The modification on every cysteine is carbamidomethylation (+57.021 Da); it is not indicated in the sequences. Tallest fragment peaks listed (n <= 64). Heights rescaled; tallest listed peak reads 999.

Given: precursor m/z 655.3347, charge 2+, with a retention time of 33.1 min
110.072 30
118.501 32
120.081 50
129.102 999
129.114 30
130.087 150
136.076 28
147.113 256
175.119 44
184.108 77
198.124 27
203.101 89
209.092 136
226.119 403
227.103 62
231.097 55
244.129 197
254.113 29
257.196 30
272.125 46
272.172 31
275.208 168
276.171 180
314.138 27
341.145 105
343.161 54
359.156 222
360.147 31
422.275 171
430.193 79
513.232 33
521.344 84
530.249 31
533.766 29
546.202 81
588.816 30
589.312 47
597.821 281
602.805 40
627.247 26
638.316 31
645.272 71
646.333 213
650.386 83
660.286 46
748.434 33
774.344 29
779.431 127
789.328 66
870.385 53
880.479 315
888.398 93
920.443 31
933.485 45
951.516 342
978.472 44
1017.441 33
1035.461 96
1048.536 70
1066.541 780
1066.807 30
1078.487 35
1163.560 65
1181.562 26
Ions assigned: 129.102 (y1-H2O), 1066.541 (y9), 226.119 (b2-H2O), 951.516 (y8), 880.479 (y7), 597.821 (y10++), 147.113 (y1), 359.156 (b3), 646.333 (prec-H2O++), 244.129 (b2), 276.171 (internal FK), 422.275 (y3), 275.208 (y2), 130.087 (y1-NH3), 779.431 (y6), 341.145 (b3-H2O), 1035.461 (b9), 888.398 (b8), 203.101 (internal TE-CO), 521.344 (y4), 650.386 (y5), 430.193 (b4), 1048.536 (y9-H2O), 789.328 (b7), 1163.560 (b10), 227.103 (b2-NH3), 231.097 (internal TE), 870.385 (b8-H2O), 120.081 (imm(F)), 589.312 (y10-NH3++), 660.286 (b6), 513.232 (b5-H2O), 588.816 (y10-H2O++), 257.196 (y2-H2O)
Candidates, best first:
1. DKDATEEVFKK [99%]
Mods: none | Precursor mass error: -1.0 ppm | Explained intensity: 83% | Backbone bonds with an ion: 10 of 10 | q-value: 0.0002

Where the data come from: Source species: Segatella baroniae B14. Sample details: strain: B14; material: cells; medium: M2-B. The peptides come from proteins digested with trypsin. The instrument in this experiment was Q Exactive HF; ions were fragmented by HCD.